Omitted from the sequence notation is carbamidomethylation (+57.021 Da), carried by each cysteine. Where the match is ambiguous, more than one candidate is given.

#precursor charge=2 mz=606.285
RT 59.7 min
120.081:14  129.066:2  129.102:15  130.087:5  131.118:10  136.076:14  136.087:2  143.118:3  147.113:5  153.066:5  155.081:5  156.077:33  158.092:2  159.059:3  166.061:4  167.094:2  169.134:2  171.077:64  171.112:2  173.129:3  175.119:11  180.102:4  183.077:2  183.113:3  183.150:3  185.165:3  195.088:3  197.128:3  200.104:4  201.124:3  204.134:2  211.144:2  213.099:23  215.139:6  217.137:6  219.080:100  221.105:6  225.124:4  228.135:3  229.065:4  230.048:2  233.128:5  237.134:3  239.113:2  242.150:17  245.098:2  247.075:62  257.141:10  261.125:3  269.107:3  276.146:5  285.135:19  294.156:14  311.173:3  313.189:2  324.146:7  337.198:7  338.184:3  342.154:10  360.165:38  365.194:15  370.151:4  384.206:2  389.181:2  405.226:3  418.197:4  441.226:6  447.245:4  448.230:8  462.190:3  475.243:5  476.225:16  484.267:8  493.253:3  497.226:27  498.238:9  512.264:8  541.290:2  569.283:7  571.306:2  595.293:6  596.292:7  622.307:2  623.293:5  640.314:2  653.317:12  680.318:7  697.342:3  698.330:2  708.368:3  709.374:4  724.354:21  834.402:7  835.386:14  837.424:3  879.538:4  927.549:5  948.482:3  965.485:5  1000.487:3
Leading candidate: DMLQAGVHFGH (99%)
Modifications: none; Formula: C53H78N16O15S; Calculated monoisotopic mass: 1210.5553 Da; Share of listed intensity explained: 49%; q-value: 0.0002; Protein: Small ribosomal subunit protein uS2 (rpsB, B4F2D3); Location: 8-18; Protein's organism: Proteus mirabilis
Peak identities:
| m/z | ion |
|---|---|
| 219.080 | a2 |
| 247.075 | b2 |
| 156.077 | y1 |
| 497.226 | y4 |
| 213.099 | y2 |
| 724.354 | y7 |
| 285.135 | internal HF |
| 242.150 | internal LQ |
| 365.194 | internal AGVH |
| 294.156 | internal GVH |
| 120.081 | immonium F |
| 653.317 | y6 |
| 342.154 | y3-H2O |
| 257.141 | internal HF-CO |
| 834.402 | b8-H2O |
| 596.292 | y5 |
| 441.226 | internal GVHF |
| 418.197 | b8-NH3++ |
| 229.065 | b2-H2O |
| 200.104 | internal QA |
| 237.134 | internal VH |
| 697.342 | b7-H2O |
| 195.088 | y2-H2O |
| 228.135 | internal AGV |
| 384.206 | internal VHF |
| 129.066 | internal AG |
| 313.189 | internal LQA |

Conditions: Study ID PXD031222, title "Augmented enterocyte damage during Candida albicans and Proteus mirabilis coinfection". Organisms in this study: Candida albicans and Proteus mirabilis HI4320. Sample details: strain: HI4320; medium: KBM cell culture medium; treatment: none (unconditioned medium); time: 5 h. The enzyme used for digestion was trypsin. MS/MS acquired on Q Exactive HF.